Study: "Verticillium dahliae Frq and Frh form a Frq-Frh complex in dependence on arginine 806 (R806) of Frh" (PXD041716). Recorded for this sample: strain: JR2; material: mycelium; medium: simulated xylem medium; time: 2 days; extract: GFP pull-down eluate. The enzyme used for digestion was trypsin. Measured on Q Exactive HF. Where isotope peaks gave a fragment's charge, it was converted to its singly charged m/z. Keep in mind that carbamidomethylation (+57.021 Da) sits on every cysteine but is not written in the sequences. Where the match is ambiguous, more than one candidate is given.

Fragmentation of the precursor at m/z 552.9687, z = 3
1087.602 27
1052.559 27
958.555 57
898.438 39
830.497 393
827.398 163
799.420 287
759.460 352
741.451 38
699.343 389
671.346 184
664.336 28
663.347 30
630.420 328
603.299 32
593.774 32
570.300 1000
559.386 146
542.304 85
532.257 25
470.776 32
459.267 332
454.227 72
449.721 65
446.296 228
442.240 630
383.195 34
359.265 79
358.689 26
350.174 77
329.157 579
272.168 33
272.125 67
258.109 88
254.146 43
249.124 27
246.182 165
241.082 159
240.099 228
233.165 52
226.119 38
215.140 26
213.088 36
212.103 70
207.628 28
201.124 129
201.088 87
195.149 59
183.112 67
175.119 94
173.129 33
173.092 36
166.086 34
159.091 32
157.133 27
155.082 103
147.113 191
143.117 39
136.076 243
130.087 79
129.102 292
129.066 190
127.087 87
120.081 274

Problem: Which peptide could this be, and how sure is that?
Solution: RGDIQEQAEALSIVK
Posterior probability: 99%

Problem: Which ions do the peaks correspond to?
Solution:
y1-H2O 129.102
y1-NH3 130.087
y1 147.113
AE-CO internal 173.092
LS-CO internal 173.129
LS-H2O internal 183.112
AE internal 201.088
LS internal 201.124
y4-NH3 2+ 215.140
QE-H2O internal 240.099
y2 246.182
QE internal 258.109
AEA internal 272.125
b3 329.157
b6 2+ 350.174
y3 359.265
b4 442.240
y4 446.296
b8 2+ 449.721
y9-H2O 2+ 470.776
a5 542.304
y5 559.386
b5 570.300
y6 630.420
a6 671.346
b6 699.343
y7-H2O 741.451
y7 759.460
b7 827.398
y8 830.497
b8 898.438
y9 958.555
y10 1087.602